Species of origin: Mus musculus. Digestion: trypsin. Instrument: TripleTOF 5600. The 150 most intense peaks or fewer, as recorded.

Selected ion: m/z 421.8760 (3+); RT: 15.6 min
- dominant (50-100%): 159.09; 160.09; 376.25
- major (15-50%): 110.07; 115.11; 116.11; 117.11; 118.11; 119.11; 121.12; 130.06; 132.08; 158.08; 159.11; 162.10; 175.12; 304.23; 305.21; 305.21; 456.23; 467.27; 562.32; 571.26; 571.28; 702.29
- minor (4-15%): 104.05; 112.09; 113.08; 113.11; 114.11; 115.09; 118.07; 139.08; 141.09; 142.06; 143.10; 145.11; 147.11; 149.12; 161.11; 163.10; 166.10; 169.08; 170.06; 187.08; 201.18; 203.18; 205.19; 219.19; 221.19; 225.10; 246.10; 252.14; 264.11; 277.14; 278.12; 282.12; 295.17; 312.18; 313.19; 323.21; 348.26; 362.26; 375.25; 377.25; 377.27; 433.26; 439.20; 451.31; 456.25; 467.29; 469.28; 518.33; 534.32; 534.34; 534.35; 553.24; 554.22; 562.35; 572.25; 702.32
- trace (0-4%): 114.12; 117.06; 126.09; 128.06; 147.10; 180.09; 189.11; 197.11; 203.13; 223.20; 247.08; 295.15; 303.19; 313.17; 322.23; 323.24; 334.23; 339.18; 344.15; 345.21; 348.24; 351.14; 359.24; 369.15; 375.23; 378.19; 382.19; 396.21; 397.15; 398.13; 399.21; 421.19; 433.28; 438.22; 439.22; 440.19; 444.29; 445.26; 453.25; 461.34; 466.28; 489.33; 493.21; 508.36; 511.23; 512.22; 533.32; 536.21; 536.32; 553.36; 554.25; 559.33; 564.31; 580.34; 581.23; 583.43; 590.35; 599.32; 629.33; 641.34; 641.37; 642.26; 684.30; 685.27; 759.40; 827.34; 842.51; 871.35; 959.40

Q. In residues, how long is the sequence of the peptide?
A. The peptide has 8 residues.

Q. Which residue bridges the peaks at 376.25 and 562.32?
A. Taking the difference yields 186.07, in agreement with tryptophan (W), residue mass 186.08.

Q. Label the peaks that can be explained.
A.
  175.12 y1 +R
  312.18 y2 +H
  399.21 y3 +S
  456.23 y4 +G
  571.26 y5 +D
  702.29 y6 +M
  376.25 b1 +(+304.21)-A
  562.32 b2 +W
  295.15 y2-NH3
  382.19 y3-NH3
  438.22 y4-H2O
  439.20 y4-NH3
  553.24 y5-H2O
  554.22 y5-NH3
  685.27 y6-NH3
  871.35 y7-NH3
  348.26 a1
  534.34 a2
  104.05 imm. M
  110.07 imm. H
  159.09 imm. W
  305.21 intact tag
  113.11 reporter ion
  114.11 reporter ion
  114.12 reporter ion
  115.11 reporter ion
  116.11 reporter ion
  117.11 reporter ion
  118.11 reporter ion
  119.11 reporter ion
  121.12 reporter ion
  377.25 b1 iso1
  439.22 y4-H2O iso1
  554.25 y5-H2O iso1

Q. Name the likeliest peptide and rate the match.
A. (+304.21)-AWMDGSHR [0.99]

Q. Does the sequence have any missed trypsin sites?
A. There are none.

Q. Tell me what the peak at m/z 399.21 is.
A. The ion observed at m/z 399.21 is y3. It represents the last 3 residues (SHR), charge 1+.